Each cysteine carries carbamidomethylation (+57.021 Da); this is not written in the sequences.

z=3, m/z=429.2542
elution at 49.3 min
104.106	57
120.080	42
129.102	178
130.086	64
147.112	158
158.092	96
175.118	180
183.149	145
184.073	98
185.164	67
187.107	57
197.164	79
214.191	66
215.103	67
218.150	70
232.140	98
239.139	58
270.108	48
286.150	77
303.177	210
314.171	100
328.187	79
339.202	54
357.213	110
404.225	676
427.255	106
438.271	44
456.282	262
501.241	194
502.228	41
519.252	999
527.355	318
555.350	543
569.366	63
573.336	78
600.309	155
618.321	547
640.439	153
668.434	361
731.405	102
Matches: {"KIDVVIVDTAGR": "99%"}
Calculated monoisotopic mass: 1284.7402 Da | Error: +0.5 ppm | Matched intensity: 83% | Bonds covered: 9 of 11
Fragment annotation:
  175.118 y1+
  232.140 y2+
  303.177 y3+
  404.225 y4+
  519.252 y5+
  618.321 y6+
  731.405 y7+
  357.213 b3+
  456.282 b4+
  555.350 b5+
  668.434 b6+
  158.092 y1-NH3+
  286.150 y3-NH3+
  501.241 y5-H2O+
  502.228 y5-NH3+
  600.309 y6-H2O+
  339.202 b3-H2O+
  438.271 b4-H2O+
  214.191 a2+
  527.355 a5+
  640.439 a6+
  187.107 int. DV-CO
  215.103 int. DV
  314.171 int. DVV
  328.187 int. IDV
  427.255 int. IDVV

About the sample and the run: The sample was prepared from Lathyrus oleraceus. Pea chloroplasts were lysed, and membranes were separated on discontinuous then continuous sucrose gradients. Fractions were TCA-precipitated, gel-loaded and digested in-gel with trypsin. Peptides were run by nano-LC-MS/MS on a CSH C18 column with an Orbitrap Eclipse and searched with Mascot. Sample conditions: material: chloroplast membrane fraction; extract: sucrose gradient membrane fraction, in-gel tryptic digest. Digested with trypsin. Measurements were performed with Orbitrap Eclipse as the instrument.